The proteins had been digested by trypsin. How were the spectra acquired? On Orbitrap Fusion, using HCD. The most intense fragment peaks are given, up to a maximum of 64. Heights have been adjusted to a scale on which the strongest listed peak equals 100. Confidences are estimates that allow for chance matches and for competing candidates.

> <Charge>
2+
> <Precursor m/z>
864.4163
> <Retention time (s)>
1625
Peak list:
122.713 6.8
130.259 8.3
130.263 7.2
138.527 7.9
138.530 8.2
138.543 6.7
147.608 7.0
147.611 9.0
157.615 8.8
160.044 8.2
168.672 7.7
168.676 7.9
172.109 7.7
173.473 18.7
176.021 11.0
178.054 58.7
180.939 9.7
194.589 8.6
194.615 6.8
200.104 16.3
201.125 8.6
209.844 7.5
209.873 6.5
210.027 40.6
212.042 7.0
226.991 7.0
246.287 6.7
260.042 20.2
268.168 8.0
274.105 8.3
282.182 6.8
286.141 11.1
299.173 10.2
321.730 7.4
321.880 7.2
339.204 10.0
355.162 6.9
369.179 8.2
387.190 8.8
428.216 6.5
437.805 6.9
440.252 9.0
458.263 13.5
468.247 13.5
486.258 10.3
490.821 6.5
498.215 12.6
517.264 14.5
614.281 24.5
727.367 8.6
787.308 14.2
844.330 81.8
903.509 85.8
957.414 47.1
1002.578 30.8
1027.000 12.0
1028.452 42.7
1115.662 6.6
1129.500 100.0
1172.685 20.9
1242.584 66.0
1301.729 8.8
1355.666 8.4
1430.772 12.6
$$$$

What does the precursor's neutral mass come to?
By the relation M = (m/z − 1.00728) × 2, M is 1726.818 Da.

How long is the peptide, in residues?
Residue count: 16.

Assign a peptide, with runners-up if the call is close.
VGESIITAIGSSDC(+57.02)YR, confident

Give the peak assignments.
498.215 y3 | 787.308 y6 | 844.330 y7 | 957.414 y8 | 1028.452 y9 | 1129.500 y10 | 1242.584 y11 | 1355.666 y12 | 286.141 b3 | 486.258 b5 | 355.162 b4-H2O | 468.247 b5-H2O | 458.263 a5 | 274.105 internal-GES | 387.190 internal-GESI

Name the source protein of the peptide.
Uncharacterized protein (KsCSTR_17910, Q1Q297, Kuenenia stuttgartiensis), residues 191 to 206.

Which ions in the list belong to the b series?
b3 and b5.

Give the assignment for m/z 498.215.
m/z 498.215 is y3: the last 3 residues (CYR), charge 1+.